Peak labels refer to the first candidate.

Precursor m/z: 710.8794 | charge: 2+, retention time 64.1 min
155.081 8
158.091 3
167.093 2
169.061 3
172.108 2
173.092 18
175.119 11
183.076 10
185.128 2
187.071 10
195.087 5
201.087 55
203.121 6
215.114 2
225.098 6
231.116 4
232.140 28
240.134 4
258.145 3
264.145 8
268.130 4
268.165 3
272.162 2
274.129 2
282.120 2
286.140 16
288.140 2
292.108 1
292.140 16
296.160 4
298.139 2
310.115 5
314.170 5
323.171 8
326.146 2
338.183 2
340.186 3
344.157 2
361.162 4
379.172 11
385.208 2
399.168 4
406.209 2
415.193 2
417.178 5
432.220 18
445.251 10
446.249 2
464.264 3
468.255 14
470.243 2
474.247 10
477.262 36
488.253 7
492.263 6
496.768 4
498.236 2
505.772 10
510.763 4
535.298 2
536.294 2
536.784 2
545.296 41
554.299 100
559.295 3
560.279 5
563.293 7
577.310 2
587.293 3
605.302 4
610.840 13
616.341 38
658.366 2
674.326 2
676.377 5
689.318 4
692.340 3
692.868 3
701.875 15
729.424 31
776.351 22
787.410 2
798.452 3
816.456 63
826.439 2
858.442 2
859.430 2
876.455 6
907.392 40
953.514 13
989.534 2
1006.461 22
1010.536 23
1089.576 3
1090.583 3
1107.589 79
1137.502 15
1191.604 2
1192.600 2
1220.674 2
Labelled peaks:
ion	m/z
y1 +R	175.12
y2 +G	232.14
y4 +AE	432.22
y6 +AI	616.34
y7 +I	729.42
y8 +S	816.46
y9 +H	953.51
y9++	477.26
y10 +G	1010.54
y10++	505.77
y11 +P	1107.59
y11++	554.30
y12 +L	1220.67
y12++	610.84
b2 +EA	201.09
b3 +L	314.17
b6 +PGH	605.30
b7 +S	692.34
b9 +IA	876.46
b10 +I	989.53
y1-NH3	158.09
y2-NH3	215.11
y3-NH3	344.16
y4-NH3	415.19
y8-H2O	798.45
y9-H2O++	468.26
y10-H2O++	496.77
y11-H2O	1089.58
b2-H2O	183.08
b3-H2O	296.16
b6-H2O	587.29
b7-H2O	674.33
b8-H2O	787.41
b9-H2O	858.44
a2	173.09
a6	577.31
precursor-H2O++	701.88
int. PG	155.08
int. GH-CO	167.09
int. AL	185.13
int. GH	195.09
int. HS	225.10
int. LPG	268.17
int. SIA	272.16
int. GHS	282.12
int. PGH	292.14
int. HSI	338.18
int. PGHS	379.17
int. AIAE	385.21
int. PGHSIA	563.29
y11-H2O 13C	1090.58
Rank 1: EALPGHSIAIAEGR (very strong)
Mass error: -2.0 ppm
Cleavages seen: 11 of 13
Protein: Adenine deaminase (ade, Q5LM18)
Species: Ruegeria pomeroyi
Likely interfering peptide: EGVMVMSEDQAAR (2+), giving b2 187.07, b3 286.14, b4 417.18, y4 445.25, y5 560.28, y6 689.32, y7 776.35, y8 907.39, y9 1006.46, y10 1137.50

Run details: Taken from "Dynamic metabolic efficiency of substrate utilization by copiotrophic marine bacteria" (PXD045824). Organisms in this study: Alteromonas macleodii and Ruegeria pomeroyi DSS-3. The sample: strain: DSS-3; material: cells; medium: acetate. Proteolysis was carried out with trypsin. Source instrument: Orbitrap Fusion.